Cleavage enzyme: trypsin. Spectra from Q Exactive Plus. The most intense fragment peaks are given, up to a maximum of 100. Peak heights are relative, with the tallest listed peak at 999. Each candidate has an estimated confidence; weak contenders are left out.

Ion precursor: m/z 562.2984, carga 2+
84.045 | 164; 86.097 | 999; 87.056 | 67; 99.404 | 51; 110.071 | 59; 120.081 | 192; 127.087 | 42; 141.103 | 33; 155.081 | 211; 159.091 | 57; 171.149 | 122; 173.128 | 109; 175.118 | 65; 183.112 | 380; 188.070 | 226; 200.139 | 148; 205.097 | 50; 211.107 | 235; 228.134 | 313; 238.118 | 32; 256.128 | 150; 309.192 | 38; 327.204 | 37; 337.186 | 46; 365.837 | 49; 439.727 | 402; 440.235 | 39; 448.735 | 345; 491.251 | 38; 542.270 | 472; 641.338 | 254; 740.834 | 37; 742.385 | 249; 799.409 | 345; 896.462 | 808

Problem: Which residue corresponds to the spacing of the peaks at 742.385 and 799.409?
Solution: The two peaks differ by 57.024; this matches glycine (G), residue mass 57.021.

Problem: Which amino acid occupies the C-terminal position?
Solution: The residue is arginine (R).

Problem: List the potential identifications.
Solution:
  LNPGTVGFYR [0.99]

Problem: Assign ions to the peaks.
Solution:
86.10,immonium L/I
87.06,immonium N
120.08,immonium F
127.09,int(PG-CO)
155.08,int(PG)
175.12,y(1)
200.14,a(2)
205.10,int(GF)
211.11,b(2)-NH3
228.13,b(2)
238.12,int(PGT-H2O)
256.13,int(PGT)
439.73,y(8)-H2O++
448.74,y(8)++
542.27,y(4)
641.34,y(5)
742.39,y(6)
799.41,y(7)
896.46,y(8)

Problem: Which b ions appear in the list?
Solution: b2.

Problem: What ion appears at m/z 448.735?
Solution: m/z 448.735 corresponds to y(8)++, i.e. the last 8 residues (PGTVGFYR), charge 2+.